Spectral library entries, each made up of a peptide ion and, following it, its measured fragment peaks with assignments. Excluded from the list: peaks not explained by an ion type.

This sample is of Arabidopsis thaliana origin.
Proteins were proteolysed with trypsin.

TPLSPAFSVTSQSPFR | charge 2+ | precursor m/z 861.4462
169.10  0.02 = int PA;
171.11  0.05 = a2;
175.12  0.04 = y1;
183.15  0.04 = int PL-CO;
199.11  0.09 = b2;
211.14  0.04 = int PL;
256.13  0.01 = int SPA;
280.16  0.01 = int PLS-H2O;
294.18  0.05 = b3-H2O;
298.18  0.04 = int PLS;
312.19  0.10 = b3;
316.16  0.02 = int PAF;
371.23  0.03 = a4;
381.21  0.09 = b4-H2O;
399.22  0.19 = b4;
403.20  0.01 = int SPAF;
419.24  0.04 = y3;
506.27  0.02 = y4;
567.31  0.02 = b6;
662.34  0.10 = y12++;
705.85  0.03 = y13++;
714.38  0.01 = b7;
721.35  0.03 = y6;
753.38  0.01 = y14-H2O++;
810.92  0.04 = y15++;
822.41  0.14 = y7;
852.44  0.10 = p-H2O++;
921.48  0.07 = y8;
1008.51  0.20 = y9;
1155.58  0.12 = y10;
1226.60  0.09 = y11;
1323.67  1.00 = y12;
1410.70  0.31 = y13;
1523.78  0.13 = y14
Confidence in the match: 99%